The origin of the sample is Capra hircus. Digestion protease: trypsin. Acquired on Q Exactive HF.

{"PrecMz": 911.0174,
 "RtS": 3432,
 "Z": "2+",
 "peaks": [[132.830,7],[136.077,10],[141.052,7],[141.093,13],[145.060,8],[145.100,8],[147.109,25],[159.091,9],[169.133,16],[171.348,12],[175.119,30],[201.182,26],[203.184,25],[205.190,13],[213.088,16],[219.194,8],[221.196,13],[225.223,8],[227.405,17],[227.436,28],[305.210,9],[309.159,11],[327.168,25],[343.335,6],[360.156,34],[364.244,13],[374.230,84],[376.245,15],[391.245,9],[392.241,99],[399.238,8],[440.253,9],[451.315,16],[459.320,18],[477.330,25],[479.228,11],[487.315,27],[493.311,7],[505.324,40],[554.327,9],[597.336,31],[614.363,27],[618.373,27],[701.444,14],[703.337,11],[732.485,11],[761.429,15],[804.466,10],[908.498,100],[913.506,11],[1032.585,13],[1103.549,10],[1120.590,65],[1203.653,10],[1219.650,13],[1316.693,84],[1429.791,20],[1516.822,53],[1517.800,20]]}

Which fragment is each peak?
y1: 175.119
y5: 614.363
y6: 761.429
y7: 908.498
y9: 1120.590
y10: 1219.650
y11: 1316.693
y12: 1429.791
b1: 392.241
b2: 505.324
b4: 701.444
y3-NH3: 399.238
y5-NH3: 597.336
y9-NH3: 1103.549
b2-H2O: 487.315
b11-NH3: 1516.822
a1: 364.244
a2: 477.330
internal PD: 213.088
internal PTQ: 327.168
internal PDF: 360.156
internal PTQL: 440.253
tag ion: 305.210

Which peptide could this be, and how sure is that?
[iTRAQ8plex]-SLPVPDFFPTQLR (99%)

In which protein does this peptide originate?
procollagen-proline 3-dioxygenase (P3H3, A0A452DMK5), residues 300 to 312 (other genes whose proteins hold it: 5).